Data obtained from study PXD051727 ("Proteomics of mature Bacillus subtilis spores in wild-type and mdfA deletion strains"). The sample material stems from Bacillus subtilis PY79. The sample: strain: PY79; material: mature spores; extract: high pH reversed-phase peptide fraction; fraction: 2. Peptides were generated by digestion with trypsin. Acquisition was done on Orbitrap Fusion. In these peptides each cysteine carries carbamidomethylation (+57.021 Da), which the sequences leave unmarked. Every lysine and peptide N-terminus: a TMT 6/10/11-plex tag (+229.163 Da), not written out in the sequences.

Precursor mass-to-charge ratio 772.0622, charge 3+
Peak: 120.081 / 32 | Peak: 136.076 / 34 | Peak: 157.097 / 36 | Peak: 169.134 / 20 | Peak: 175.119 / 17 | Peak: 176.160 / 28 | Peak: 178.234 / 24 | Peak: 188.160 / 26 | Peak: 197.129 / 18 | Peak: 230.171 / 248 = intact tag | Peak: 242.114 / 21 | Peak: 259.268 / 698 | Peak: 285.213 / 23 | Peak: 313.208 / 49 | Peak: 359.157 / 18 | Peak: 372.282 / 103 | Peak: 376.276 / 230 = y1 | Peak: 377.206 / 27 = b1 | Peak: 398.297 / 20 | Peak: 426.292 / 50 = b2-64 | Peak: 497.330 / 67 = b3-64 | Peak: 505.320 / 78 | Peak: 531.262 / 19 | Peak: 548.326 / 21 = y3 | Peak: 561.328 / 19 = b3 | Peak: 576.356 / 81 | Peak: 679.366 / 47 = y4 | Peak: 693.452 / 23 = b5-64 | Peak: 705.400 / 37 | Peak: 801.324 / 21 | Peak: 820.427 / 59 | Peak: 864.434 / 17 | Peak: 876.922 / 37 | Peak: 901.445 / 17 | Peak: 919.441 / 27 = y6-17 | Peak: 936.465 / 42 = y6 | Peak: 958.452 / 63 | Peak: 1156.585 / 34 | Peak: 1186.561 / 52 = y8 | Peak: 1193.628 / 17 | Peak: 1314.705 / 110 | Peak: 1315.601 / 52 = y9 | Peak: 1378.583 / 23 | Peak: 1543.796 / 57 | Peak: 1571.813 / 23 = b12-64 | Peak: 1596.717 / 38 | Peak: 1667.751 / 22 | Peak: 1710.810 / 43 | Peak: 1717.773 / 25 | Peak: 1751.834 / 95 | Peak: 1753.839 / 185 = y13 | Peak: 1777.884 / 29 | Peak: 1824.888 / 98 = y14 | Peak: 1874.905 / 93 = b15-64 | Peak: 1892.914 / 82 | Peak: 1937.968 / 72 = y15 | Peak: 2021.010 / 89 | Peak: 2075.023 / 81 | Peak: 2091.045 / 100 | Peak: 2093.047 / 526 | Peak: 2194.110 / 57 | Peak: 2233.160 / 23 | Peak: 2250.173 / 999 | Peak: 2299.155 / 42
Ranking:
1. M[Oxidation]IAPVLEELDQEMGDK, carrying a sodium ion in place of a proton (+21.982 Da) at an undetermined site, 90%
Protein match: Thioredoxin (trxA, P14949)
Species: Bacillus subtilis